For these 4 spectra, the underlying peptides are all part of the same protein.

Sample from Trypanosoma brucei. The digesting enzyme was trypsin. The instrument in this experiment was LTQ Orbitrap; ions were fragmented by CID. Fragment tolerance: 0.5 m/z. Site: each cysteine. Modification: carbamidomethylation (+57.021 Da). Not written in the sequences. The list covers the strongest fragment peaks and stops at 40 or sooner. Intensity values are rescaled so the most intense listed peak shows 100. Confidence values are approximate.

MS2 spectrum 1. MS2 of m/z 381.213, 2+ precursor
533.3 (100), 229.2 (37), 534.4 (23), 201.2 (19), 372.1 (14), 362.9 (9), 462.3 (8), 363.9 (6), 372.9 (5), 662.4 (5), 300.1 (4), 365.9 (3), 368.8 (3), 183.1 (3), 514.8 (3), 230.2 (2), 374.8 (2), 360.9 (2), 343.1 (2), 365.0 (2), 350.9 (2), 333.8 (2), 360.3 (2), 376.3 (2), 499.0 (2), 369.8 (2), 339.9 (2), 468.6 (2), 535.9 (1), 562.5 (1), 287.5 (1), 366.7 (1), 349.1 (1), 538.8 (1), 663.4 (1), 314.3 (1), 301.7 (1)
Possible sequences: {"VEASSLR": "95%"}
Peak labels:
y4: 462.3
y5: 533.3
y6: 662.4
b2: 229.2
b3: 300.1
a2: 201.2
precursor-H2O²⁺: 372.1
y5 isotope: 534.4
y6 isotope: 663.4

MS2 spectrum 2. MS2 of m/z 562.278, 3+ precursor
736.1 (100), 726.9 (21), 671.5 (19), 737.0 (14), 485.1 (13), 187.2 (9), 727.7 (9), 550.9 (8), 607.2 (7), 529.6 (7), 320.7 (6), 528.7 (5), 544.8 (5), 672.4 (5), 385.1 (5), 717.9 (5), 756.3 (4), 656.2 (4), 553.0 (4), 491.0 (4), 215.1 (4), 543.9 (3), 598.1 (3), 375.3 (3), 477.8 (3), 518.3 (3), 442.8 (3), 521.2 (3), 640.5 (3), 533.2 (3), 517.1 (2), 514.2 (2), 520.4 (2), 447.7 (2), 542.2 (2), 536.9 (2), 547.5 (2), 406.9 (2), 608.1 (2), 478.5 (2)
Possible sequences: {"TIEEEEADKHKAER": "99%"}
Peak labels:
y3: 375.3
y5: 640.5
y8²⁺: 477.8
y11²⁺: 671.5
y12²⁺: 736.1
b2: 215.1
y12-H2O²⁺: 726.9
a2: 187.2
y12-H2O³⁺ or y4-H2O: 485.1

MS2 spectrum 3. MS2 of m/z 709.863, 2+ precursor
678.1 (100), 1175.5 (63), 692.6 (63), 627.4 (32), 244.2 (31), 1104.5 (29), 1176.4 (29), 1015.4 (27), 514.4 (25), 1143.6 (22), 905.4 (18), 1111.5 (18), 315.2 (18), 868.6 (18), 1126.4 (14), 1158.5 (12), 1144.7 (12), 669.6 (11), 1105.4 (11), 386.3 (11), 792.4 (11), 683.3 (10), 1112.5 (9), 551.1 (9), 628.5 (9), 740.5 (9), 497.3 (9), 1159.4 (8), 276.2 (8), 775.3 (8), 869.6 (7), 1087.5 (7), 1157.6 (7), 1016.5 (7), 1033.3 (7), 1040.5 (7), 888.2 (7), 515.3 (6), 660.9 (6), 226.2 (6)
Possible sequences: {"M[Oxidation]QQM[Oxidation]QLLQAAPK": "99%"}
Peak labels:
y2: 244.2
y3: 315.2
y4: 386.3
y5: 514.4
y6: 627.4
y7: 740.5
y8: 868.6
y10: 1143.6
b2: 276.2
b4: 551.1
b6: 792.4
b7: 905.4
b8: 1033.3
b9: 1104.5
b10: 1175.5
y2-H2O: 226.2
y5-NH3: 497.3
b6-NH3: 775.3
b9-NH3: 1087.5
b10-H2O: 1157.6
b10-NH3: 1158.5
y9 or b8-H2O: 1015.4
y5 isotope: 515.3
y6 isotope: 628.5
y8 isotope: 869.6
b9 isotope: 1105.4
y10 isotope: 1144.7
b10-NH3 isotope: 1159.4
b10 isotope: 1176.4

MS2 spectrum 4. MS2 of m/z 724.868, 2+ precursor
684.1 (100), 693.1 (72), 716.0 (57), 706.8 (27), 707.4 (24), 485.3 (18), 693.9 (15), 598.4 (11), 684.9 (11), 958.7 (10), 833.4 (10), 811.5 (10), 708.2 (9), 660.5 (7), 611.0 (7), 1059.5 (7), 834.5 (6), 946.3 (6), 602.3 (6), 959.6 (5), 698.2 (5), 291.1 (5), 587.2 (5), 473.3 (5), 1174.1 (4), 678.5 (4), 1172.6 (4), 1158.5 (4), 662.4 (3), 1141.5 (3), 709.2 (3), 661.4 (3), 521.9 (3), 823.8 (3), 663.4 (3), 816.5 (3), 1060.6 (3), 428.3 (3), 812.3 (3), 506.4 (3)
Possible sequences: {"EM[Oxidation]LTFNVIGHSGK": "99%"}
Peak labels:
y4: 428.3
y5: 485.3
y6: 598.4
y8: 811.5
y9: 958.7
y10: 1059.5
y11: 1172.6
y12²⁺: 660.5
b10: 1158.5
b4-H2O: 473.3
b7-H2O: 833.4
b10-NH3: 1141.5
precursor-H2O²⁺: 716.0
y8 isotope: 812.3
y9 isotope: 959.6
y10 isotope: 1060.6

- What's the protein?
  Eukaryotic translation initiation factor 3 subunit A (Tb07.2F2.320, Q57VK2).

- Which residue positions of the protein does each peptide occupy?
  EMLTFNVIGHSGK (159-171), MQQMQLLQAAPK (384-395), VEASSLR (457-463), TIEEEEADKHKAER (684-697).

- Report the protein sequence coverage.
  6% of the protein: 46 of 762 residues.